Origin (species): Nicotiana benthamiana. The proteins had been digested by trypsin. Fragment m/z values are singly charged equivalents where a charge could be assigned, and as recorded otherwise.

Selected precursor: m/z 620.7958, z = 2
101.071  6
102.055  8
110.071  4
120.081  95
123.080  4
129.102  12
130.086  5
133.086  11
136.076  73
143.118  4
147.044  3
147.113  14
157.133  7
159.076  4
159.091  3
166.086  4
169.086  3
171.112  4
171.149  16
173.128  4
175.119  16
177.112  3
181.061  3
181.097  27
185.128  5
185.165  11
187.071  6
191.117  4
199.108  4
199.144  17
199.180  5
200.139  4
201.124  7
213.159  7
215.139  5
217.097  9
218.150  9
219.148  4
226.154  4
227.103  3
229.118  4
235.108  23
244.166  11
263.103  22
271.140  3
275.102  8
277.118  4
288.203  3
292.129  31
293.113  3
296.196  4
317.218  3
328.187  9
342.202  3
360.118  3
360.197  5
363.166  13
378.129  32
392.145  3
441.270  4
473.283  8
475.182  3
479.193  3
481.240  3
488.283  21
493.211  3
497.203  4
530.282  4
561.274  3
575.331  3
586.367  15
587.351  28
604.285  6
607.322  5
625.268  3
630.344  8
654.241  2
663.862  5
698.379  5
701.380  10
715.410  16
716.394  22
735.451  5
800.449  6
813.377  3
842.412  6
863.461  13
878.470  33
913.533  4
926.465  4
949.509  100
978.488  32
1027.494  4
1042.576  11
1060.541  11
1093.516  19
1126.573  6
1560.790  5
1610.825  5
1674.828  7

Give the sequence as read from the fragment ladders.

Precursor record: m/z 620.7958 | charge 2+ | neutral mass 1239.577 Da.

Start at 19.018 (water plus a proton) and follow the y series from the C-terminus:
y1 147.113: +128.095 = K
y2 218.150: +71.037 = A
y3 317.218: +99.068 = V
y5 488.283: +171.065 = a gap (could be G + N, in either order)
y6 587.351: +99.068 = V
y7 716.394: +129.043 = E
y8 863.461: +147.067 = F
y9 978.488: +115.027 = D
y10 1093.516: +115.028 = D
What remains between the final y ion and the whole peptide (MH+)? 147.07 = F

b ladder (N-terminus first), start = proton (1.007):
b2 263.103: +262.096 = a gap (could be D + F, or M + M, in either order)
b3 378.129: +115.026 = D
b5 654.241: +276.112 = a gap (could be E + F, in either order)

Result: FDDFEV[gap 171.065]VAK, incomplete where a mass is shown.

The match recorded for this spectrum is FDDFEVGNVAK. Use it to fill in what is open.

The gap of 171.065 is GN, calculated 171.064.
Peptide mass: 1239.577 Da (calculated).

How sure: very strong, 99%
Peak annotations:
immonium E 102.055
immonium F 120.081
y1-H2O 129.102
y1-NH3 130.086
y1 147.113
y2-H2O 200.139
y2-NH3 201.124
y2 218.150
a2 235.108
b2 263.103
int. VGN 271.140
y3 317.218
b3-H2O 360.118
b3 378.129
int. DFE 392.145
y9-NH3^2+ 481.240
y5 488.283
y6 587.351
b5 654.241
y7-H2O 698.379
y7 716.394
y8 863.461
y9 978.488
y10 1093.516